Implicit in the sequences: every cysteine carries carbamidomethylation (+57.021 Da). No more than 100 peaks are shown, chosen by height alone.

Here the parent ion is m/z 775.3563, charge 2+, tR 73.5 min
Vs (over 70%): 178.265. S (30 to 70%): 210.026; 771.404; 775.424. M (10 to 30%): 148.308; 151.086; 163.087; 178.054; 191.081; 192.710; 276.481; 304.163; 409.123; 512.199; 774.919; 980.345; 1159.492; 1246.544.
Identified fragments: 771.404: y6, 191.081: b1, 304.163: b2, 1246.544: b10, 163.087: a1
ID: [+43.0058]-FLSNCNPEQLER
ID confidence: 0.40

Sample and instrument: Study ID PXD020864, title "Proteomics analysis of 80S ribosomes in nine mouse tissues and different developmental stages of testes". Organism of origin: Mus musculus. Experimental condition: material: liver; time: adult; extract: 80S ribosome (monosome) proteins. Digestion enzyme: trypsin. MS2 spectra: HCD, acquired on Orbitrap Fusion Lumos.